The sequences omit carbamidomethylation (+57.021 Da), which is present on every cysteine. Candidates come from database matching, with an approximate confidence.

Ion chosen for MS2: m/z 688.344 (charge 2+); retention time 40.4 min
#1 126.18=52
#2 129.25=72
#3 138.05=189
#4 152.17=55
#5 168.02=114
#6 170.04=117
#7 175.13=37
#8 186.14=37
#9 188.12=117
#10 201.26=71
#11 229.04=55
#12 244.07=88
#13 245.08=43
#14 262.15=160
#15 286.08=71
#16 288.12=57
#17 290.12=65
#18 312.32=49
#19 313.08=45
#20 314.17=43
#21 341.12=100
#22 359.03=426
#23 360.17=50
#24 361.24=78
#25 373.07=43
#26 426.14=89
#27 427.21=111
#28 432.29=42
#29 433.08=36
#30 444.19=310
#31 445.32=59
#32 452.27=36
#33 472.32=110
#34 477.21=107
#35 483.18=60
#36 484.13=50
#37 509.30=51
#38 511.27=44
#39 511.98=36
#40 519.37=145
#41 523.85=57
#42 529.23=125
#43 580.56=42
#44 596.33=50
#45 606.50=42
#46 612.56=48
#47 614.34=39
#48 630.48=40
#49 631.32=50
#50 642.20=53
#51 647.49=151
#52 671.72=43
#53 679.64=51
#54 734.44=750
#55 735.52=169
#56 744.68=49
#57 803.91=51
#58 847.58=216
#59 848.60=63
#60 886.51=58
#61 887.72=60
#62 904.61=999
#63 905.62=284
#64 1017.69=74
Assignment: AGDDIGLSQSAVSR (very strong, 99%)
Modified residues: none
Share of listed intensity explained: 65%
Cleavages seen: 12 of 13
Protein match: LysR family transcriptional regulator (BK022_18770, A0A1S1NXM7)
Residues: 21-34
Species: Methylorubrum extorquens
Peaks accounted for:
175.13	y1 +R
262.15	y2 +S
361.24	y3 +V
432.29	y4 +A
519.37	y5 +S
647.49	y6 +Q
734.44	y7 +S
847.58	y8 +L
904.61	y9 +G
1017.69	y10 +I
129.25	b2 +AG
244.07	b3 +D
359.03	b4 +D
472.32	b5 +I
529.23	b6 +G
630.48	y6-NH3
886.51	y9-H2O
341.12	b4-H2O
511.27	b6-H2O
444.19	a5 or y9-H2O++
360.17	b4 13C
735.52	y7 13C
848.60	y8 13C
905.62	y9 13C

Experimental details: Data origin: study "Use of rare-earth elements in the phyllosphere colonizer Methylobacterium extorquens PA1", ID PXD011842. The sample was obtained from Methylorubrum extorquens PA1. Conditions of this sample: strain: PA1; material: bacterial cells; setting: in planta (Arabidopsis thaliana phyllosphere). Enzyme: trypsin. Instrument: Orbitrap Fusion (fragmentation by HCD). Fragment tolerance: 0.5 m/z.